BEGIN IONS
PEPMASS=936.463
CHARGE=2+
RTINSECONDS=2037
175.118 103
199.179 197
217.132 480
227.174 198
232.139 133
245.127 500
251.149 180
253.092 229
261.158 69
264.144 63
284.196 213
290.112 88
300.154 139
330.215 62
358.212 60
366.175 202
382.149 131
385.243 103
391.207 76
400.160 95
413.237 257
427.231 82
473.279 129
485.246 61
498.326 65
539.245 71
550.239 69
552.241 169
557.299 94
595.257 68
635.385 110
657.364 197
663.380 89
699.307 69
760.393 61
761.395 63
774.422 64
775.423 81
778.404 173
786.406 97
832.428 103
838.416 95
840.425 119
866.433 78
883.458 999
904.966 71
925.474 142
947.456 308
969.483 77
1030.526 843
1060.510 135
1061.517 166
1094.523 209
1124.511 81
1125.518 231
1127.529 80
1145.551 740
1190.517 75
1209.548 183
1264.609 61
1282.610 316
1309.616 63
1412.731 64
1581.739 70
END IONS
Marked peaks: 175.118 -> y1 | 199.179 -> a2 | 227.174 -> b2 | 232.139 -> y2 | 284.196 -> b3 | 300.154 -> internal LGE | 366.175 -> internal LHD | 385.243 -> a4 | 400.160 -> internal HDF | 413.237 -> b4 | 635.385 -> a6 | 657.364 -> y7-CH4SO | 663.380 -> b6 | 760.393 -> b7-H2O | 778.404 -> b7 | 786.406 -> y8-CH4SO | 883.458 -> y9-CH4SO | 925.474 -> b8 | 947.456 -> y9 | 1030.526 -> y10-CH4SO | 1094.523 -> y10 | 1145.551 -> y11-CH4SO | 1209.548 -> y11 | 1282.610 -> y12-CH4SO
Best candidate: LLGELHDFPEGTM(ox)AIGR
Confidence in the match: 99%
Mods: oxidation on M13
Chemical formula: C82H130N22O26S
Theoretical neutral mass: 1870.9247 Da
Share of listed intensity explained: 57%
Backbone bonds with an ion: 8 of 16
Protein match: Pseudouridine synthase (Fjoh_0077, A5FNU7)
Taxon: Flavobacterium johnsoniae

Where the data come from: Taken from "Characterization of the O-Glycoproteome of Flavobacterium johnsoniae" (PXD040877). Taxonomy: Flavobacterium johnsoniae UW101. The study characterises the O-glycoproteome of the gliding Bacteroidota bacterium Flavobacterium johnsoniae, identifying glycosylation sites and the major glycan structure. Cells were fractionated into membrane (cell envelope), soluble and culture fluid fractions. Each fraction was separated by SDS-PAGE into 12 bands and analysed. Sample conditions: strain: UW101; material: soluble fraction; extract: SDS-PAGE gel bands, trypsin digest. The digesting enzyme was trypsin. The instrument was Orbitrap Fusion Lumos.